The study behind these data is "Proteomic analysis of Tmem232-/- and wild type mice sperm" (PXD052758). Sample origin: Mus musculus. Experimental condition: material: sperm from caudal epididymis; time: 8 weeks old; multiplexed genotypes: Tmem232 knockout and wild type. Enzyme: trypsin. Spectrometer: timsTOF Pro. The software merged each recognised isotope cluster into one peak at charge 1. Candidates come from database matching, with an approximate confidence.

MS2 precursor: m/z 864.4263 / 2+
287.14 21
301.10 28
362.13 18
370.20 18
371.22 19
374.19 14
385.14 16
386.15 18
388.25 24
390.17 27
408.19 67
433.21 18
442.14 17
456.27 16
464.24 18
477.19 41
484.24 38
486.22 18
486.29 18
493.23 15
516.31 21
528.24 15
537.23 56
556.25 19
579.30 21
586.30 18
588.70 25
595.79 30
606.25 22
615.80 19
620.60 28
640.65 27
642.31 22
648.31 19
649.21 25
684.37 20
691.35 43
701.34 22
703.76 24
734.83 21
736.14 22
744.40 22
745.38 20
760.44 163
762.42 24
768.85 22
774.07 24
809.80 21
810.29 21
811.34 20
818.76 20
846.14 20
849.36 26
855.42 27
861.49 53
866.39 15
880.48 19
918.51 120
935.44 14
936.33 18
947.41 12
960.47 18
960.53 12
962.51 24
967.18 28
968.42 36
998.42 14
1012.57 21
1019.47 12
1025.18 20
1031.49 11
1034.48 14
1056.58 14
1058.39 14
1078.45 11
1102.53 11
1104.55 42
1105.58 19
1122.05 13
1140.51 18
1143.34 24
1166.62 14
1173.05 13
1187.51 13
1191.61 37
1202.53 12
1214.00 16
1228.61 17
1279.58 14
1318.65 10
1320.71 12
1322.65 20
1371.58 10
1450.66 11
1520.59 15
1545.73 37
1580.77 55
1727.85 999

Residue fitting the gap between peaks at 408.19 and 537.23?
The observed gap, 129.04, agrees with the residue mass of glutamate (E), 129.04.

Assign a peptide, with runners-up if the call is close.
FPYESWGTPFQQLK
Confidence: 0.99
Lower-ranked matches: nothing close

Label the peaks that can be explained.
371.22 is y3-17, 388.25 is y3, 390.17 is int(PYE), 408.19 is b3, 516.31 is y4, 537.23 is b4, 606.25 is b5-18, 760.44 is y6, 849.36 is b7-18, 855.42 is p-18^2+, 861.49 is y7, 918.51 is y8, 968.42 is b8, 1191.61 is y10, 1450.66 is b12-18, 1580.77 is y13, 1727.85 is p

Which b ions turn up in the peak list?
b3, b4 and b8.